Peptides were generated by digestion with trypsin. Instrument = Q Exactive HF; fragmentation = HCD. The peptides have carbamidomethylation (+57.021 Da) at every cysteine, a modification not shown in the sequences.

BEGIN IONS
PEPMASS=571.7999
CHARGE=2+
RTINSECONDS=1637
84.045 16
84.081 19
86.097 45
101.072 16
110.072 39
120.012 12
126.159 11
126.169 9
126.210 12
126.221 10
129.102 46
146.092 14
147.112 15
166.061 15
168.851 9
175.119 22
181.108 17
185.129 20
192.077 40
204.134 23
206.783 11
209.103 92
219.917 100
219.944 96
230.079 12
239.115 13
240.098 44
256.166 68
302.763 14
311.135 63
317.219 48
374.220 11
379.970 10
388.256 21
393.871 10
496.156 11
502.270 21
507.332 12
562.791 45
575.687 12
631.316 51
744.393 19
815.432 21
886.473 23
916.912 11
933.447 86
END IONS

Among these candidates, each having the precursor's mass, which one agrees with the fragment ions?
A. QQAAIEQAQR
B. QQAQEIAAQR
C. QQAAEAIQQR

The answer is QQAAIEQAQR, option A. A count of matched b and y ions gives 7 for A, 4 for B and 4 for C.

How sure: secure
Annotation:
- imm. E-H2O, 84.045
- imm. L/I, 86.097
- a1, 101.072
- y1, 175.119
- b2-H2O, 239.115
- b2-NH3, 240.098
- internal-AAI, 256.166
- b3-NH3, 311.135
- y3, 374.220
- y4, 502.270
- prec-H2O^2, 562.791
- y5, 631.316
- y6, 744.393
- y7, 815.432
- y8, 886.473